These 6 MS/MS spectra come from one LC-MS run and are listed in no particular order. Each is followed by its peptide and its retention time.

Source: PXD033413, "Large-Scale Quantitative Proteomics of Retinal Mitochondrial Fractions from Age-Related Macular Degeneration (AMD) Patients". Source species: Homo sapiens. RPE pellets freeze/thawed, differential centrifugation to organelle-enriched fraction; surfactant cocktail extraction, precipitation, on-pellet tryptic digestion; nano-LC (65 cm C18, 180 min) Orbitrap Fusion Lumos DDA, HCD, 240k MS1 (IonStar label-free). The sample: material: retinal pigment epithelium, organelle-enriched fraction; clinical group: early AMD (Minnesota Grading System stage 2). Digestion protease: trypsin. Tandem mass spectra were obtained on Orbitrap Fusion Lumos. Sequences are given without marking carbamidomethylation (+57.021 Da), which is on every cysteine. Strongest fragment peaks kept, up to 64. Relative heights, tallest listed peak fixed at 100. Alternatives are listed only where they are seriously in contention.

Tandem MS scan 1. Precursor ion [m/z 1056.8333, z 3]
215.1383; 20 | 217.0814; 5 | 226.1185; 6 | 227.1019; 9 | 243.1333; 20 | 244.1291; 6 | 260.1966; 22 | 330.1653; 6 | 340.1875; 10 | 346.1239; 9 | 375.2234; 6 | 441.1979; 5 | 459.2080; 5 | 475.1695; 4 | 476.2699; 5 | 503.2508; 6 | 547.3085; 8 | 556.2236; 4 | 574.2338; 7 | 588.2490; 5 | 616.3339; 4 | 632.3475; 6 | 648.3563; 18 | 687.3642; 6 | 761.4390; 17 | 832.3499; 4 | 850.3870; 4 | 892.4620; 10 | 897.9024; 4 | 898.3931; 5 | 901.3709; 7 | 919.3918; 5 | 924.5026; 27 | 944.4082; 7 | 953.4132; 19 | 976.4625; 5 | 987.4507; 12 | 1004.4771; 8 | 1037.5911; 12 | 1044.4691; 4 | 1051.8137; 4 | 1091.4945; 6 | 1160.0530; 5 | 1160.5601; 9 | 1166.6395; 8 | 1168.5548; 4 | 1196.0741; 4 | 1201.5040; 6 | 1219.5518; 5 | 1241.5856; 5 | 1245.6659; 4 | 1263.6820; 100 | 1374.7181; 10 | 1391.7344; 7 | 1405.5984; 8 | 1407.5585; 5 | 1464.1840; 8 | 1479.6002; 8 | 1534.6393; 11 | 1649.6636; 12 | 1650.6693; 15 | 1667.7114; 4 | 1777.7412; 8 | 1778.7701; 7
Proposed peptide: IESEEVYHGTMEEDKQPEIYLTATDLK (confidence 0.99)
Identified fragments: a2 215.1383, internal ES 217.0814, internal QP 226.1185, internal PE 227.1019, b2 243.1333, internal DK 244.1291, y2 260.1966, b3 330.1653, internal PEI 340.1875, internal ESE 346.1239, y3 375.2234, b4-H2O 441.1979, b4 459.2080, internal ESEE 475.1695, y4 476.2699, internal PEIY 503.2508, y5 547.3085, b5 588.2490, internal PEIYL 616.3339, y11²⁺ 632.3475, y6 648.3563, y12-H2O²⁺ 687.3642, y7 761.4390, b7 850.3870, y8 924.5026, b16-H2O²⁺ 944.4082, b16²⁺ 953.4132, b8 987.4507, y9 1037.5911, b9 1044.4691, y20²⁺ 1160.0530, y20²⁺ iso1 1160.5601, y10 1166.6395, y21²⁺ 1241.5856, y11-H2O 1245.6659, y11 1263.6820, y12-NH3 1374.7181, y12 1391.7344, b12 1405.5984, b13 1534.6393, b14 1649.6636, b14 iso1 1650.6693, b15 1777.7412
tR = 80.3 min

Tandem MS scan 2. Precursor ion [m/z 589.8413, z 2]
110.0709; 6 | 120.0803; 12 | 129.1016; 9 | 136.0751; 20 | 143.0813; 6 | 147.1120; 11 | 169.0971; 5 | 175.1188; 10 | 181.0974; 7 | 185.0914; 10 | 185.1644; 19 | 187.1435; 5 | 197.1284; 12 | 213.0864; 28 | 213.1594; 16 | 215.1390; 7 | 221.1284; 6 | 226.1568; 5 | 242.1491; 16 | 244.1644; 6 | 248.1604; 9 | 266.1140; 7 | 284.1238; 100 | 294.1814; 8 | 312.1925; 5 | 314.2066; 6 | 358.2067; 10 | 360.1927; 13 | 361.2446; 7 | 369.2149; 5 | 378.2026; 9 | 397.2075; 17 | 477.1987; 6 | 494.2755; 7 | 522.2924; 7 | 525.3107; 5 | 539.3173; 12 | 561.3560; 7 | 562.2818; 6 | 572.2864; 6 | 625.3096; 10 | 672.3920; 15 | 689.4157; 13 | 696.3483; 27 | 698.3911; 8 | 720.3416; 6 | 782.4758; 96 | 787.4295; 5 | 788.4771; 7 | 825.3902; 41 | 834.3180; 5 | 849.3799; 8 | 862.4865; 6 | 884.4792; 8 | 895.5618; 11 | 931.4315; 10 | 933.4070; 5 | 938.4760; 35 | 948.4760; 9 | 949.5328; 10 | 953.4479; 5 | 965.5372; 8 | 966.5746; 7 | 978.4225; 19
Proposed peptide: DPALPTLLNPK (confidence 0.99)
Identified fragments: y1-H2O 129.1016, y1 147.1120, a2 185.0914, b2 213.0864, y2 244.1644, b3-H2O 266.1140, b3 284.1238, internal LPT-H2O 294.1814, internal LPT 312.1925, y3 358.2067, a4 369.2149, b4 397.2075, internal PTLLN 539.3173, y7 782.4758, y8 895.5618
Likely also present: KPTFMDEEVQSILTK [z=3] - b2 226.1568, y2 248.1604, y3 361.2446, y5 561.3560, y6 689.4157, b6 720.3416, b7 849.3799, b8 978.4225
tR = 92.6 min

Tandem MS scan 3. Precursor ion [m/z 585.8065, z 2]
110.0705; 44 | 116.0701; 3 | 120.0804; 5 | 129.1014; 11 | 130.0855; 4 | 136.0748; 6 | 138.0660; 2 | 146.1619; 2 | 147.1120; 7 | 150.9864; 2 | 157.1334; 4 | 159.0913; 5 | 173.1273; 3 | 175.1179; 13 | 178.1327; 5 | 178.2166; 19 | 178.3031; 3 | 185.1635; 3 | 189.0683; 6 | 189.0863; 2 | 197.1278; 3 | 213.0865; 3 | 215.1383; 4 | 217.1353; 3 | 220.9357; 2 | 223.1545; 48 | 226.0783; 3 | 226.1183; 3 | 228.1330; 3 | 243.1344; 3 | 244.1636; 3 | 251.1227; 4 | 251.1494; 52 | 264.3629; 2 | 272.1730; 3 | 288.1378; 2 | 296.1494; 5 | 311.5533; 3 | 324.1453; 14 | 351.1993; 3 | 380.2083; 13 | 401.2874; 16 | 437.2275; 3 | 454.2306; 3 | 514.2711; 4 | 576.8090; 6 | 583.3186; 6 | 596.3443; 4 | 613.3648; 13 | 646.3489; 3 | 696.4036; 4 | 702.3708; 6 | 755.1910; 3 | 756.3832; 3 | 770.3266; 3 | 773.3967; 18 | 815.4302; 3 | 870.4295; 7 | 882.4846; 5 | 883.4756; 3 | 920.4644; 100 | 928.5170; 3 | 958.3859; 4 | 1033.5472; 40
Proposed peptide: HLFCPDLLR (confidence 0.99)
Identified fragments: H immonium 110.0705, F immonium 120.0804, y1 175.1179, internal PD 213.0865, a2 223.1545, b2 251.1494, b3-H2O 380.2083, y3 401.2874, y5-NH3 596.3443, y5 613.3648, b6 770.3266, y6 773.3967, y7 920.4644, y8 1033.5472
tR = 68.7 min

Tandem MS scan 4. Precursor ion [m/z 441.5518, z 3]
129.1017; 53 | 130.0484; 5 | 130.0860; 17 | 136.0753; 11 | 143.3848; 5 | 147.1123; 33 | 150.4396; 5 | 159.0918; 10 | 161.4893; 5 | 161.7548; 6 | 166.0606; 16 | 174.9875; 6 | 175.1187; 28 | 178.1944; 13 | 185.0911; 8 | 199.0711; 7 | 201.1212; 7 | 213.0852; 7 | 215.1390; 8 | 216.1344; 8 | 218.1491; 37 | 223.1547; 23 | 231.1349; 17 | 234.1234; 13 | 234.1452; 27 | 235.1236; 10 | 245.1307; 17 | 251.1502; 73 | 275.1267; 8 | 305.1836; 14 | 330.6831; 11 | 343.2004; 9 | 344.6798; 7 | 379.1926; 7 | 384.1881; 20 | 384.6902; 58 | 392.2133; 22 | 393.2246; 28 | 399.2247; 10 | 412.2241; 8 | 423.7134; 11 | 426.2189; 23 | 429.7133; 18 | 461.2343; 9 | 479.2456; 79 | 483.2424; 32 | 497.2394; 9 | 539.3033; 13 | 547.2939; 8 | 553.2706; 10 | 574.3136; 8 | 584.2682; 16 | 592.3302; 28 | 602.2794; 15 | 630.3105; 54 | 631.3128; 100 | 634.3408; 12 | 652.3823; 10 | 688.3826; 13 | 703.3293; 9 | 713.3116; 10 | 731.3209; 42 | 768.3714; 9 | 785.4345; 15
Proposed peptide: KVDDGSELSSASK (confidence 0.99)
Identified fragments: y1-H2O 129.1017, y1-NH3 130.0860, y1 147.1123, y2-H2O 216.1344, y2 234.1452, y3 305.1836, b3 343.2004, y4 392.2133, y5-H2O 461.2343, y5 479.2456, b5-H2O 497.2394, y6-H2O 574.3136, b6-H2O 584.2682, y6 592.3302, b6 602.2794, a7 703.3293, b7-H2O 713.3116, b7 731.3209
tR = 22.9 min

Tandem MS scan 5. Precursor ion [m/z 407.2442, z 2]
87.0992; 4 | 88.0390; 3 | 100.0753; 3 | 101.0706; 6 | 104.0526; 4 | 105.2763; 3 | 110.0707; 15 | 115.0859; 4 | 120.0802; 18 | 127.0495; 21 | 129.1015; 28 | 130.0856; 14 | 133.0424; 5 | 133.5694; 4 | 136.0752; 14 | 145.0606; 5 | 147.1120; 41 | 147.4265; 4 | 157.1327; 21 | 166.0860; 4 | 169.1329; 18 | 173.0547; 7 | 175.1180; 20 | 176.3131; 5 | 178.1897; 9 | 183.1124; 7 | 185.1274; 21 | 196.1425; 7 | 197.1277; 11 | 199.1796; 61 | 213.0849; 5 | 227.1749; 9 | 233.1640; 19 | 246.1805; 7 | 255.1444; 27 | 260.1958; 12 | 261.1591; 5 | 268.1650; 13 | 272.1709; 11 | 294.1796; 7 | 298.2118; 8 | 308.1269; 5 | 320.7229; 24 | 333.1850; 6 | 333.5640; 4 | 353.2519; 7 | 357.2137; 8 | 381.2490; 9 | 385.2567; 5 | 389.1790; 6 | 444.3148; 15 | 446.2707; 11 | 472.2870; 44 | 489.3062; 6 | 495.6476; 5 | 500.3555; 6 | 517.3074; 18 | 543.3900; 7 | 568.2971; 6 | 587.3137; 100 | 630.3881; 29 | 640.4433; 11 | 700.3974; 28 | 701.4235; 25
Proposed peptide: LLDSLPR (confidence 0.99)
Identified fragments: D immonium 88.0390, y1 175.1180, a2 199.1796, b2 227.1749, y2-NH3 255.1444, y2 272.1709, y3 385.2567, y4 472.2870, y5 587.3137, y6 700.3974
tR = 52.2 min

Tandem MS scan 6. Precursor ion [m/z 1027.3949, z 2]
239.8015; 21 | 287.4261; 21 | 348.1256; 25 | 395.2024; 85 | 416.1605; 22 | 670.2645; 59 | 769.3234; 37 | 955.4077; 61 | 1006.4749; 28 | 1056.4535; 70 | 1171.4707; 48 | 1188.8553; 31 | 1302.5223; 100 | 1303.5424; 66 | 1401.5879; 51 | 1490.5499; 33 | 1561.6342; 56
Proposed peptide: CSSGTCVMDTWVCDGYR (confidence 0.99)
Identified fragments: y3 395.2024, y5 670.2645, y6 769.3234, y7 955.4077, y8 1056.4535, y9 1171.4707, y10 1302.5223, y11 1401.5879, y12 1561.6342
tR = 81.5 min